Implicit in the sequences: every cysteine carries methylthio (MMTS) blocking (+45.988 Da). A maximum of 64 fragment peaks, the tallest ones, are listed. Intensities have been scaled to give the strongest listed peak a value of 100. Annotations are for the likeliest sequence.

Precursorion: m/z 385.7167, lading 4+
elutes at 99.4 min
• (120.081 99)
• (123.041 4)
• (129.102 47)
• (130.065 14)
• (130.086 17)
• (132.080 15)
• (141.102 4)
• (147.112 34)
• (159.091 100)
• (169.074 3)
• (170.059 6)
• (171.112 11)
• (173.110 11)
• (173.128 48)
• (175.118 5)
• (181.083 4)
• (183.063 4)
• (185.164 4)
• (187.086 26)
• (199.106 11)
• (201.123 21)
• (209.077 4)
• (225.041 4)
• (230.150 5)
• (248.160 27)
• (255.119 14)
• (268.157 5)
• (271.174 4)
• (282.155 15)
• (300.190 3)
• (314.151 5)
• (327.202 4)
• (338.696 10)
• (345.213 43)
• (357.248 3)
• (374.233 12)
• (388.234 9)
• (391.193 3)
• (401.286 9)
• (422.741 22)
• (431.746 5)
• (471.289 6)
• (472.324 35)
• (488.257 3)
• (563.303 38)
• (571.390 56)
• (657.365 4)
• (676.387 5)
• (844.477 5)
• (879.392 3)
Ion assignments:
159.091	imm W
120.081	imm F
129.102	y(1)-H2O
345.213	y(3)
563.303	b(5)
147.112	y(1)
248.160	y(2)
422.741	b(8)-H2O++
130.086	y(1)-NH3
282.155	b(5)++
173.110	y(3)++
171.112	int PT-CO
199.106	int PT
338.696	b(6)++
388.234	b(7)++
676.387	b(6)
844.477	b(8)-H2O
431.746	b(8)++
230.150	y(2)-H2O
327.202	y(3)-H2O
300.190	int LVS
Candidate peptides:
1. ATRPHLVSFWPTK: 99%
Formula: C73H110N20O17 | Calculated mass: 1538.8358 Da | Precursor error: +1.2 ppm | Share of listed intensity explained: 61% | From protein: ER-retained PMA1-suppressing protein 1 (EPS1, P40557) | Residues: 174-186 | Species: Saccharomyces cerevisiae | Measured neutral mass: 1538.838 Da | Stretches of unproven order: A1-H5, F9-W10

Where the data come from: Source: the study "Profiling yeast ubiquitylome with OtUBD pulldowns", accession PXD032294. Source organism: Saccharomyces cerevisiae. Sample conditions: material: whole cell lysate, affinity pulldown eluate; medium: YPD; time: mid-exponential phase. Proteolysis: trypsin. Acquisition was done on Q Exactive.